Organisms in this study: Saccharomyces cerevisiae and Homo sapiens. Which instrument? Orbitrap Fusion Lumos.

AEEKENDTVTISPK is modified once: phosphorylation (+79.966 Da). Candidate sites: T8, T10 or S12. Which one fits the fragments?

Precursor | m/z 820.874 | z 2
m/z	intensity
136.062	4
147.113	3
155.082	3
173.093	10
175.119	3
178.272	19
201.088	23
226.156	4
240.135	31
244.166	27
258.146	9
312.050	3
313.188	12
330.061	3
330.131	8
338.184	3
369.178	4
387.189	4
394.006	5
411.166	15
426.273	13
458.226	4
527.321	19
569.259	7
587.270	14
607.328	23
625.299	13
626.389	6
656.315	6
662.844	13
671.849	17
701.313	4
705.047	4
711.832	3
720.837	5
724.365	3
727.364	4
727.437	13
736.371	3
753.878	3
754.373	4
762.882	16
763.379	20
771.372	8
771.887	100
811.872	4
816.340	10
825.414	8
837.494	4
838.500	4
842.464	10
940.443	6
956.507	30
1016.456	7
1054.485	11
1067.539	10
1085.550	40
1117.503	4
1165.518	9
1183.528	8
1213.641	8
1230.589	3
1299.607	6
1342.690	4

The observation of y3 at 411.166, b10 at 1117.503 and b11 at 1230.589 is consistent with S12 and inconsistent with T10. There is a fit between y3 at 411.166, y5 at 625.299 and b9 at 1016.456 and S12, and none between y3 at 411.166, y5 at 625.299 and b9 at 1016.456 and T8. The modification is assigned to S12: AEEKENDTVTIS(ph)PK.

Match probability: 0.99
Peak identities: precursor-H3PO4²⁺ 771.887, y10-H3PO4 1085.550, int(EK-H2O) 240.135, y9-H3PO4 956.507, y2 244.166, y11-H3PO4²⁺ 607.328, b2 201.088, y5-H3PO4 527.321, y12-H3PO4²⁺ 671.849, y3 411.166, b5 587.270, y5 625.299, y7-H3PO4 727.437, y4-H3PO4 426.273, y3-H3PO4 313.188, y9 1054.485, a2 173.093, y8-H3PO4 842.464, b7 816.340, int(EK) 258.146, y10-H2O 1165.518, y10 1183.528, b3 330.131, y11-H3PO4 1213.641, y7 825.414, b9 1016.456, b5-H2O 569.259, y11²⁺ 656.315, b12-H3PO4 1299.607, y6-H3PO4 626.389, y8 940.443, y12²⁺ 720.837, b10 1117.503, int(EEK-H2O) 369.178, b6 701.313, y2-H2O 226.156, int(EEK) 387.189, precursor-H2O²⁺ 811.872, y12-H3PO4 1342.690, b4 458.226, y1 147.113, b11 1230.589, y12-H2O²⁺ 711.832, y13-H3PO4²⁺ 736.371, y6 724.365